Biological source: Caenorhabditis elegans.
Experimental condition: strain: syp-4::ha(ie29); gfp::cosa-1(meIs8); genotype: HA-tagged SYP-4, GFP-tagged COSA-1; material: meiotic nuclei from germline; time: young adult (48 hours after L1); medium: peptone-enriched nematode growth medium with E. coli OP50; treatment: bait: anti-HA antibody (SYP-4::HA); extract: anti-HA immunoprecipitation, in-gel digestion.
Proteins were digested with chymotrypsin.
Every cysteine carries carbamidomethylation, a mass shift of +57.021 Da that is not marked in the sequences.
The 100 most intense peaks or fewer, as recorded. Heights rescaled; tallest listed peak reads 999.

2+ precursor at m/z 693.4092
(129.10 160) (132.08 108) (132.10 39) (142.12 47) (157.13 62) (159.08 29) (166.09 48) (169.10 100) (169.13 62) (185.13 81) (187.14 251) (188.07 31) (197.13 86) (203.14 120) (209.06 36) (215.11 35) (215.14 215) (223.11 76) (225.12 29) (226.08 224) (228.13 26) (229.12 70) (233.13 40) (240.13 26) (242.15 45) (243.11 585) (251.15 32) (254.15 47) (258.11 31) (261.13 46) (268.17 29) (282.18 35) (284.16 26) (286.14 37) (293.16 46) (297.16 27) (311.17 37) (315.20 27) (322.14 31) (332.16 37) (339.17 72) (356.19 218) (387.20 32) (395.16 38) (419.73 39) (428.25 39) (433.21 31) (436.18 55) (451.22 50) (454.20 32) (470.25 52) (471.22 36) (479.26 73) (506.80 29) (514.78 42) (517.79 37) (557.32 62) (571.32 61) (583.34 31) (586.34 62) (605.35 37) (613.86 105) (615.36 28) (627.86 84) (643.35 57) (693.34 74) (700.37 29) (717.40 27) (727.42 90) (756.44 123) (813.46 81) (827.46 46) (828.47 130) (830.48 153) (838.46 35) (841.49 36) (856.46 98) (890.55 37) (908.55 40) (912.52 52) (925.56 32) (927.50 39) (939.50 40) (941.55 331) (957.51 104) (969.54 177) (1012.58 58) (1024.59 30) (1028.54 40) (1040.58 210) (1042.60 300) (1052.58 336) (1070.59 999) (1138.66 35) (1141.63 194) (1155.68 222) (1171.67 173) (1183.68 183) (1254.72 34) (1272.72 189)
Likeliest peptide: ITGASRGIGKEIAL (confidence 99%)
Modifications: none
Elemental formula: C60H108N18O19
Calculated monoisotopic mass: 1384.8038 Da
Precursor error: +0.0 ppm
Explained intensity: 44%
Bonds covered: 9 of 13
Precursor neutral mass: 1384.804 Da
Fragment matches: 132.10: y1, 203.14: y2, 1171.67: y12, 1272.72: y13, 215.14: b2, 643.35: b7, 756.44: b8, 813.46: b9, 941.55: b10, 1070.59: b11, 1183.68: b12, 1254.72: b13, 627.86: b13²⁺, 185.13: y2-H2O, 197.13: b2-H2O, 254.15: b3-H2O, 1052.58: b11-H2O, 583.34: b12-H2O²⁺, 187.14: a2, 615.36: a7, 1042.60: a11, 1155.68: a12, 228.13: int. GIG, 428.25: int. IGKE